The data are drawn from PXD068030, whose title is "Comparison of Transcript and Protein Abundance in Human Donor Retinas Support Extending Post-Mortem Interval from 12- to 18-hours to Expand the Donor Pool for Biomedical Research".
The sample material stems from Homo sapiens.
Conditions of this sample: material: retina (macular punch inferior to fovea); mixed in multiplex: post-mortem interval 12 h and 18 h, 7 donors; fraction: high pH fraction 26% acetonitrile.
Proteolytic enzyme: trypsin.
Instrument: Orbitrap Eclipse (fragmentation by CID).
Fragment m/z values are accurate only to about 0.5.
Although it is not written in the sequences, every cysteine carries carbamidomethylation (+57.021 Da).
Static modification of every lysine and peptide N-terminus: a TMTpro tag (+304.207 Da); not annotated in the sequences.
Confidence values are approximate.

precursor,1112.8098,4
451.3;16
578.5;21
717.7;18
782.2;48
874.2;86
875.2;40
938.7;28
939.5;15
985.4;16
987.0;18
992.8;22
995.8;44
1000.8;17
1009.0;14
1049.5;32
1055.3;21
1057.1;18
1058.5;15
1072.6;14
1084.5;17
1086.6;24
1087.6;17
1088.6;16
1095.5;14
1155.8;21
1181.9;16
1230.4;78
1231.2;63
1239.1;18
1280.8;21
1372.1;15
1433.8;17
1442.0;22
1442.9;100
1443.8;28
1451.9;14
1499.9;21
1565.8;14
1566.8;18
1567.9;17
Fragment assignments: y1 +K (451.3); y8 (1058.5); y9 +P (1155.8); y9^2 (578.5); y12^2 +PET[+79.9663] (782.2); y14^2 +PS (874.2); y15^2 +E (938.7); y19^2 (1181.9); y24^2 (1442.0); b10 (1451.9); b11 +N (1565.8); b15^2 (995.8); b7-18 (1086.6); y20^2 or b19^2 (1230.4); b10-18 or y24-17^2 (1433.8); b7-18 13C (1087.6)
Match: EIDLESIFSLNPDLVPDEEIEPSPET[+79.9663]PPPPASSAK (confidence 0.65); or EIDLESIFSLNPDLVPDEEIEPS[+79.9663]PETPPPPASSAK (confidence 0.15)